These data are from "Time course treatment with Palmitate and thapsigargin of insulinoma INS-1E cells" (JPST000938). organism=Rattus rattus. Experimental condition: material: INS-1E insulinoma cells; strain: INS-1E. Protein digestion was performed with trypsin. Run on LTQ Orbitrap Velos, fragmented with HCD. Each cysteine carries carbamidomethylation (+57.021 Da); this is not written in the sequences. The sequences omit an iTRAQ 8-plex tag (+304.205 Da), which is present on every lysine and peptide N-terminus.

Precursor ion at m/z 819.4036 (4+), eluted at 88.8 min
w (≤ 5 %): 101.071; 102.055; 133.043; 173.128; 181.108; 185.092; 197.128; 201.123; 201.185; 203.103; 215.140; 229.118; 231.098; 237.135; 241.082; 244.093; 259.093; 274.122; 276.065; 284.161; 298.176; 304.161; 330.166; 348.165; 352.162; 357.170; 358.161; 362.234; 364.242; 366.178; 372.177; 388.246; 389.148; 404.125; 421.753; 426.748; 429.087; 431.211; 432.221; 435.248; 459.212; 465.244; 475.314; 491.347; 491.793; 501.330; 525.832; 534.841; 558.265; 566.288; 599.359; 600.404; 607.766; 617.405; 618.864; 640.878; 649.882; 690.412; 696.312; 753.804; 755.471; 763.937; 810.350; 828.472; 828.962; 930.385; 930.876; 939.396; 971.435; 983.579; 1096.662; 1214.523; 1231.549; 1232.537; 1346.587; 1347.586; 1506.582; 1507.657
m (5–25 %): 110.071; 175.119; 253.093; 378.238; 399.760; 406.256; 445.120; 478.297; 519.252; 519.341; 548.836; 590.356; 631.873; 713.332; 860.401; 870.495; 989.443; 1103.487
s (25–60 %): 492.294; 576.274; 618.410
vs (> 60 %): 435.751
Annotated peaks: 175.119 y1+ +R | 304.161 y2+ +E | 432.221 y3+ +Q | 519.252 y4+ +S | 576.274 y5+ +G | 713.332 y6+ +H | 357.170 y6++ | 860.401 y7+ +F | 989.443 y8+ +E | 1103.487 y9+ +N | 1231.549 y10+ +Q | 1346.587 y11+ +D | 1506.582 y12+ +C | 753.804 y12++ | 810.350 y13++ +L | 939.396 y15++ +EE | 406.256 b1+ +T | 519.341 b2+ +I | 618.410 b3+ +V | 755.471 b4+ +H | 378.238 b4++ | 870.495 b5+ +D | 435.751 b5++ | 983.579 b6+ +L | 492.294 b6++ | 1096.662 b7+ +L | 548.836 b7++ | 599.359 b8++ +T | 649.882 b9++ +T | 763.937 b11++ +VE | 828.472 b12++ +E | 558.265 y5-H2O+ | 696.312 y6-NH3+ | 348.165 y6-H2O++ | 971.435 y8-H2O+ | 1214.523 y10-NH3+ | 607.766 y10-NH3++ | 930.385 y15-H2O++ | 930.876 y15-NH3++ | 501.330 b2-H2O+ | 600.404 b3-H2O+ | 426.748 b5-H2O++ | 590.356 b8-H2O++ | 640.878 b9-H2O++ | 690.412 b10-H2O++ | 491.347 a2+ | 173.128 internal-TV-CO | 185.092 internal-TT-H2O | 197.128 internal-LT-H2O | 201.123 internal-TV | 203.103 internal-TT | 215.140 internal-LT | 229.118 internal-DL | 231.098 internal-EE-CO | 237.135 internal-VH | 241.082 internal-EE-H2O | 244.093 internal-DQ | 253.093 internal-HD | 259.093 internal-EE | 274.122 internal-LC | 276.065 internal-CD | 330.166 internal-TVE | 352.162 internal-VHD | 358.161 internal-VEE | 366.178 internal-HDL | 372.177 internal-EEL | 389.148 internal-LCD | 404.125 internal-CDQ | 431.211 internal-TTVE | 459.212 internal-TVEE | 465.244 internal-IVHD | 101.071 immonium Q | 102.055 immonium E | 110.071 immonium H | 133.043 immonium C(cam) | 828.962 b12++ isotope | 1232.537 y10+ isotope | 1347.586 y11+ isotope
Peptide call: TIVHDLLTTVEELCDQNEFHGSQER - 99%
Mods: only the fixed ones
Molecular formula: C132[13C]7H220N39[15N]O49S
Calculated monoisotopic mass: 3273.5879 Da
Precursor error: -0.8 ppm
Share of listed intensity explained: 87%
Backbone bonds with an ion: 24 of 24
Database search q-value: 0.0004
Protein: Tuberin (Tsc2, P49816)
Position in protein: 382-406
Stretches of unproven order: none